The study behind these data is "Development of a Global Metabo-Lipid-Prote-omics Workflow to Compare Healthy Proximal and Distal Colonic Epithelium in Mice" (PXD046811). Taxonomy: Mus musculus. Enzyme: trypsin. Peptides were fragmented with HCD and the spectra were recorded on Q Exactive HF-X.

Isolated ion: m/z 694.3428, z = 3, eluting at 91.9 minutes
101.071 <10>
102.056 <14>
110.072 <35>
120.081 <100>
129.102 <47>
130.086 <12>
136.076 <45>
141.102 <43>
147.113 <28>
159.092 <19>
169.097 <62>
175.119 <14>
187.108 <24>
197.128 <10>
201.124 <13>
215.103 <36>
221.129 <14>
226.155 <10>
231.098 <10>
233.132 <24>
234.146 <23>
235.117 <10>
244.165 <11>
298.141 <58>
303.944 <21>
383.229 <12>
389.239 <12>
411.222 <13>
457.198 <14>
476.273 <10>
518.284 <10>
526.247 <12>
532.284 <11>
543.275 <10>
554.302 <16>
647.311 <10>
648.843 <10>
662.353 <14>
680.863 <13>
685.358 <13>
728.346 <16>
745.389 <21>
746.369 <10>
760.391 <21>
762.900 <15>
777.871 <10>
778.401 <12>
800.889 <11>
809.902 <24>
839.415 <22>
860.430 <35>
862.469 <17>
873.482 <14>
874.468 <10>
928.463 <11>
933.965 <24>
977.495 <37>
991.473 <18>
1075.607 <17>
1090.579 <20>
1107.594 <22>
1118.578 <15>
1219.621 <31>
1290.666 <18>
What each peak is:
120.08 → Imm-F
129.10 → y1-18
215.10 → b2
860.43 → y14^2
147.11 → y1
809.90 → y13^2
933.97 → y15^2
187.11 → a2
745.39 → y12^2
991.47 → y16^2
1118.58 → y9
102.06 → Imm-E
873.48 → y7-17
680.86 → y11^2
389.24 → y3
130.09 → y1-17
800.89 → y13-18^2
518.28 → y4
Putative peptide: VDFTEEEINNMKIELEK
Probability correct: 99%
Elemental formula: C90H145N21O33S
Error: +1.5 ppm
Intensity explained: 34%
Bond coverage: 10 of 16
Neutral mass: 2080.007 Da
Order not shown by the fragments: E7-I8, N9-I13, L15-E16